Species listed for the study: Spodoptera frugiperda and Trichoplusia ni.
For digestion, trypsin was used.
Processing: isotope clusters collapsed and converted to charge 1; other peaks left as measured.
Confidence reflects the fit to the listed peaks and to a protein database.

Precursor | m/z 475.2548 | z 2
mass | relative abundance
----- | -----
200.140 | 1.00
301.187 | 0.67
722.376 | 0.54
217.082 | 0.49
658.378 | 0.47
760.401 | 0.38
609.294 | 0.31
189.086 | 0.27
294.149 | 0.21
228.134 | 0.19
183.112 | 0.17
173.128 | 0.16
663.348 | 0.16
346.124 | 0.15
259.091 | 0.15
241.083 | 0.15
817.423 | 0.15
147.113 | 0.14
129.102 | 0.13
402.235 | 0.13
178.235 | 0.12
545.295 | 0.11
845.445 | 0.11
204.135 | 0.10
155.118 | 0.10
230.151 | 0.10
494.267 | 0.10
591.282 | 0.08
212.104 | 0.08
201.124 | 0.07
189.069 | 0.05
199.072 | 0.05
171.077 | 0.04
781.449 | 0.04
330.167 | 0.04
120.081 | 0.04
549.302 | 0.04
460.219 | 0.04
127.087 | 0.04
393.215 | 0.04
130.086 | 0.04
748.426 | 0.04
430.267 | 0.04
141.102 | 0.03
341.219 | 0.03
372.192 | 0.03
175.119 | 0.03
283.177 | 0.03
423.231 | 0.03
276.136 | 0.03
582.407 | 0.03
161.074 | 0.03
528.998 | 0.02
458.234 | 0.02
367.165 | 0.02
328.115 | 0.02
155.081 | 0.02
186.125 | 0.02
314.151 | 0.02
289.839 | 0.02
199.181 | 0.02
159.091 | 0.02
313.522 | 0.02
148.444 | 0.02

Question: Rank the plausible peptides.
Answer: NLLDTVM[Oxidation]K (0.99)

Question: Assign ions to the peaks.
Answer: 147.113 (y1 +K) | 294.149 (y2 +M[Oxidation]) | 393.215 (y3 +V) | 494.267 (y4 +T) | 609.294 (y5 +D) | 722.376 (y6 +L) | 228.134 (b2 +NL) | 341.219 (b3 +L) | 129.102 (y1-18) | 130.086 (y1-17) | 230.151 (y2-64) | 276.136 (y2-18) | 430.267 (y4-64) | 545.295 (y5-64) | 591.282 (y5-18) | 658.378 (y6-64) | 200.140 (a2) | 330.167 (internal LDT)

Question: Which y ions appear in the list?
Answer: y1, y2, y3, y4, y5 and y6.

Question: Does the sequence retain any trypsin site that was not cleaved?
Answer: None present.

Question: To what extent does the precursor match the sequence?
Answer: The m/z calculates to 475.2548, so the error is 0.0 ppm.

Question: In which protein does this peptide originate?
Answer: (3R)-3-hydroxyacyl-CoA dehydrogenase (LOC113494539, A0A7E5VKA9, Trichoplusia ni), residues 79 to 86.